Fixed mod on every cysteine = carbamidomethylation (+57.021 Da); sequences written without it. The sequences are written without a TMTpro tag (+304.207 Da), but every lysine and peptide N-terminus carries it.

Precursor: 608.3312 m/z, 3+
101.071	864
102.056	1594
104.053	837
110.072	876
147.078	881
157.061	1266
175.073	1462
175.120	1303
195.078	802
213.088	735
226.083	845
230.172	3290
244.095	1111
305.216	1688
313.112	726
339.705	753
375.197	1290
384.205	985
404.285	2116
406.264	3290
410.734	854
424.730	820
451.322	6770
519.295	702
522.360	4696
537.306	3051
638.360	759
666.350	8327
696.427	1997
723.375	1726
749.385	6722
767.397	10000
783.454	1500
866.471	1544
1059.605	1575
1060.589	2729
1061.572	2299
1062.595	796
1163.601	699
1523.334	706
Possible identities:
#1 TMETVSSSSSAK, near certain
PTMs: only the fixed ones; Error: +4.3 ppm; Matched intensity: 67%; Bonds covered: 9 of 11; Order not fixed by the main ion series: none
Marked peaks:
767.40  b4
666.35  b3
451.32  y1
749.39  b4-H2O
522.36  y2
406.26  b1
537.31  b2
696.43  y4
305.22  whole tag
102.06  imm E
866.47  b5
783.45  y5
175.07  internal SS
157.06  internal SS-H2O
147.08  internal SS-CO
104.05  imm M
638.36  a3
519.30  b2-H2O

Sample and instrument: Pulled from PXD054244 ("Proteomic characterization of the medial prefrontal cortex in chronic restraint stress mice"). Species sampled: Mus musculus. Sample conditions: material: medial prefrontal cortex. Peptides were generated by digestion with trypsin. Spectra from Orbitrap Fusion Lumos.